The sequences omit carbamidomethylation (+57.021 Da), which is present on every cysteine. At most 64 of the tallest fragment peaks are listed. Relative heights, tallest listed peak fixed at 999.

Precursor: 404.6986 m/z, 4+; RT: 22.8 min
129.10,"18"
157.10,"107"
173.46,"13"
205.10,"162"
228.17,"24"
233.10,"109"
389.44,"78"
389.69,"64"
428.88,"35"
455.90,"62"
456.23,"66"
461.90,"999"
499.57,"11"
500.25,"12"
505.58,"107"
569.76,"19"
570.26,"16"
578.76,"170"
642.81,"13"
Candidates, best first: {"TMVKPQTENSDHTK": "90%"}
Modifications: none | Elemental formula: C66H110N20O25S | Theoretical neutral mass: 1614.7672 Da | Source protein: BTB/POZ domain-containing protein 8 (Btbd8, D3YUB6) | Protein positions: 629-642 | Organism: Mus musculus
Peak annotations: y1-H2O at 129.10, a2 at 205.10, internal VK at 228.17, b2 at 233.10, y11^3 at 428.88, y12^3 at 461.90, y4 at 500.25, y13^3 at 505.58, y10-H2O^2 at 569.76, y5-NH3 at 570.26, y10^2 at 578.76, y11^2 at 642.81

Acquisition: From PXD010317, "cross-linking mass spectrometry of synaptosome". The sample was obtained from Mus musculus. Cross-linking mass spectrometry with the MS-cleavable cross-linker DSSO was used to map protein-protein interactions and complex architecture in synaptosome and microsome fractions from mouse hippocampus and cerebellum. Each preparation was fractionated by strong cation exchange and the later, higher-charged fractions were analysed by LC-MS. The sample: run type: fraction series; strain: C57BL/6; material: hippocampus; extract: synaptosome fraction; treatment: DSSO cross-linking; fraction: SCX fraction 18. The digestion used trypsin. Tandem mass spectra were obtained on LTQ Orbitrap Elite by means of CID fragmentation.